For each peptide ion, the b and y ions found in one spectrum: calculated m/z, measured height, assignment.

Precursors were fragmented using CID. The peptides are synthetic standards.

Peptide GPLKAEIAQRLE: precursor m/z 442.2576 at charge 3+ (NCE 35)
148.060; 48 [y1]
155.081; 35 [b2]
209.126; 1 [y3(2+)]
234.152; 2 [b5(2+)]
261.145; 48 [y2]
268.166; 43 [b3]
273.156; 95 [y4(2+)]
298.674; 29 [b6(2+)]
308.674; 398 [y5(2+)]
355.216; 154 [b7(2+)]
365.216; 122 [y6(2+)]
390.734; 297 [b8(2+)]
396.261; 75 [b4]
417.246; 245 [y3]
454.764; 71 [b9(2+)]
465.256; 9 [y8(2+)]
467.298; 40 [b5]
529.304; 127 [y9(2+)]
532.814; 180 [b10(2+)]
545.304; 999 [y4]
585.846; 307 [y10(2+)]
589.356; 252 [b11(2+)]
596.340; 236 [b6]
616.341; 463 [y5]
634.372; 13 [y11(2+)]
709.424; 263 [b7]
729.425; 23 [y6]
780.461; 54 [b8]
858.468; 1 [y7]
929.505; 1 [y8]

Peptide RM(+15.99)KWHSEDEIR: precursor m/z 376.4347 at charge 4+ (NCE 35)
144.605; 20 [y2(2+)]
144.751; 20 [b3(3+)]
152.576; 2 [b2(2+)]
175.119; 239 [y1]
209.126; 12 [y3(2+)]
252.464; 31 [b5(3+)]
266.640; 30 [y4(2+)]
281.475; 71 [b6(3+)]
288.203; 819 [y2]
295.807; 9 [y7(3+)]
304.144; 35 [b2]
309.663; 134 [b4(2+)]
324.489; 389 [b7(3+)]
331.161; 27 [y5(2+)]
357.833; 139 [y8(3+)]
362.831; 999 [b8(3+)]
378.192; 28 [b5(2+)]
400.532; 102 [y9(3+)]
405.845; 284 [b9(3+)]
417.246; 277 [y3]
421.708; 65 [b6(2+)]
432.239; 40 [b3]
443.207; 64 [y7(2+)]
443.540; 64 [b10(3+)]
486.229; 77 [b7(2+)]
532.273; 438 [y4]
536.246; 109 [y8(2+)]
543.743; 361 [b8(2+)]
600.294; 45 [y9(2+)]
608.264; 171 [b9(2+)]
618.318; 4 [b4]
661.315; 40 [y5]
664.806; 1 [b10(2+)]
673.812; 3 [y10(2+)]
748.347; 15 [y6]

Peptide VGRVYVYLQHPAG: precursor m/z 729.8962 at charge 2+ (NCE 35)
244.129; 225 [y3]
313.198; 28 [b3]
381.188; 76 [y4]
393.201; 3 [y7(2+)]
412.267; 22 [b4]
419.235; 11 [b7(2+)]
475.777; 25 [b8(2+)]
509.247; 34 [y5]
524.267; 19 [y9(2+)]
539.806; 42 [b9(2+)]
573.801; 7 [y10(2+)]
575.330; 53 [b5]
608.335; 797 [b10(2+)]
622.331; 67 [y6]
651.851; 9 [y11(2+)]
656.862; 205 [b11(2+)]
674.398; 177 [b6]
680.362; 12 [y12(2+)]
692.380; 495 [b12(2+)]
785.394; 119 [y7]
837.462; 167 [b7]
884.462; 38 [y8]
950.546; 217 [b8]
1047.526; 33 [y9]
1078.604; 999 [b9]
1146.594; 28 [y10]
1215.663; 949 [b10]
1302.695; 1 [y11]
1312.716; 2 [b11]
1359.717; 1 [y12]

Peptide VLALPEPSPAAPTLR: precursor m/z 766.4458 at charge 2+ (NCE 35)
213.160; 1 [b2]
284.197; 167 [b3]
288.203; 1 [y2]
363.219; 21 [y7(2+)]
389.251; 2 [y3]
397.281; 123 [b4]
455.261; 71 [y9(2+)]
486.303; 101 [y4]
494.334; 7 [b5]
519.783; 3 [y10(2+)]
557.341; 21 [y5]
568.309; 438 [y11(2+)]
623.376; 77 [b6]
624.851; 134 [y12(2+)]
628.378; 5 [y6]
660.370; 60 [y13(2+)]
716.912; 10 [y14(2+)]
720.429; 12 [b7]
725.430; 63 [y7]
807.461; 20 [b8]
812.462; 14 [y8]
904.514; 1 [b9]
909.515; 318 [y9]
975.551; 11 [b10]
1038.558; 27 [y10]
1046.588; 75 [b11]
1135.611; 999 [y11]
1143.641; 2 [b12]
1244.688; 1 [b13]
1248.695; 11 [y12]
1319.732; 14 [y13]
1357.773; 9 [b14]

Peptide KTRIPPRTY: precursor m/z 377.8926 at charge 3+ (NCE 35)
182.081; 21 [y1]
193.629; 17 [b3(2+)]
230.150; 3 [b2]
250.171; 19 [b4(2+)]
268.645; 22 [y4(2+)]
283.129; 20 [y2]
298.698; 42 [b5(2+)]
373.713; 24 [y6(2+)]
386.251; 18 [b3]
425.275; 10 [b7(2+)]
439.230; 18 [y3]
451.764; 110 [y7(2+)]
475.798; 9 [b8(2+)]
499.335; 24 [b4]
502.288; 999 [y8(2+)]
536.283; 320 [y4]
596.388; 3 [b5]
633.336; 128 [y5]
693.441; 2 [b6]
746.420; 8 [y6]

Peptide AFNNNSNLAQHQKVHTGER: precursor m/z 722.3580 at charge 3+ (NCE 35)
219.113; 28 [b2]
300.148; 20 [y5(2+)]
304.162; 5 [y2]
333.156; 24 [b3]
349.683; 11 [y6(2+)]
361.183; 23 [y3]
413.730; 18 [y7(2+)]
447.199; 30 [b4]
462.231; 62 [y4]
477.759; 52 [y8(2+)]
546.289; 192 [y9(2+)]
561.242; 52 [b5]
599.290; 130 [y5]
606.281; 49 [b11(2+)]
610.318; 80 [y10(2+)]
645.837; 428 [y11(2+)]
648.274; 52 [b6]
670.311; 19 [b12(2+)]
702.379; 520 [y12(2+)]
734.358; 16 [b13(2+)]
759.400; 286 [y13(2+)]
762.317; 22 [b7]
802.916; 593 [y14(2+)]
826.453; 32 [y7]
852.422; 97 [b15(2+)]
859.938; 294 [y15(2+)]
875.401; 36 [b8]
902.945; 16 [b16(2+)]
916.959; 606 [y16(2+)]
931.456; 4 [b17(2+)]
946.438; 15 [b9]
954.512; 21 [y8]
973.981; 999 [y17(2+)]
1047.515; 6 [y18(2+)]
1074.496; 3 [b10]
1091.570; 6 [y9]
1211.555; 27 [b11]
1467.709; 6 [b13]

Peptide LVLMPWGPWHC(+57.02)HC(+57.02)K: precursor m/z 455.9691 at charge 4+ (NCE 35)
147.113; 20 [y1]
154.075; 3 [y2(2+)]
202.083; 4 [y4(3+)]
213.160; 252 [b2]
222.605; 4 [y3(2+)]
307.143; 21 [y2]
326.244; 121 [b3]
342.146; 194 [y7(3+)]
361.153; 179 [y8(3+)]
371.150; 229 [y5(2+)]
423.180; 21 [y9(3+)]
444.202; 98 [y3]
455.531; 3 [y10(3+)]
457.284; 2 [b4]
464.189; 17 [y6(2+)]
499.211; 107 [y11(3+)]
505.578; 12 [b12(3+)]
512.716; 524 [y7(2+)]
536.906; 687 [y12(3+)]
541.226; 867 [y8(2+)]
554.337; 118 [b5]
558.921; 22 [b13(3+)]
569.928; 90 [y13(3+)]
604.233; 19 [y4]
609.318; 44 [b10(2+)]
634.266; 205 [y9(2+)]
682.792; 999 [y10(2+)]
689.333; 2 [b11(2+)]
740.416; 35 [b6]
741.292; 28 [y5]
748.313; 52 [y11(2+)]
797.438; 32 [b7]
804.855; 4 [y12(2+)]
894.491; 3 [b8]
927.371; 1 [y6]
1024.424; 1 [y7]
1080.570; 1 [b9]
1081.445; 3 [y8]

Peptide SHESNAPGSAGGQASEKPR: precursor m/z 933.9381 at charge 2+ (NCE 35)
272.172; 26 [y2]
354.141; 65 [b3]
400.267; 66 [y3]
434.183; 4 [b9(2+)]
441.173; 15 [b4]
500.762; 8 [y10(2+)]
529.309; 19 [y4]
544.278; 4 [y11(2+)]
555.216; 68 [b5]
616.341; 61 [y5]
621.315; 33 [y13(2+)]
626.253; 372 [b6]
626.271; 372 [b14(2+)]
687.378; 68 [y6]
713.855; 10 [y15(2+)]
723.306; 5 [b7]
757.371; 50 [y16(2+)]
780.327; 9 [b8]
798.356; 12 [b17(2+)]
815.437; 21 [y7]
821.893; 53 [y17(2+)]
846.882; 17 [b18(2+)]
867.359; 33 [b9]
872.458; 31 [y8]
890.422; 31 [y18(2+)]
929.480; 26 [y9]
938.396; 5 [b10]
995.418; 4 [b11]
1000.517; 114 [y10]
1052.439; 6 [b12]
1087.549; 39 [y11]
1144.571; 57 [y12]
1180.498; 13 [b13]
1241.623; 999 [y13]
1251.535; 35 [b14]
1312.660; 101 [y14]
1338.567; 6 [b15]
1426.703; 50 [y15]
1467.609; 68 [b16]
1513.735; 87 [y16]
1595.704; 78 [b17]
1642.778; 29 [y17]
1692.757; 2 [b18]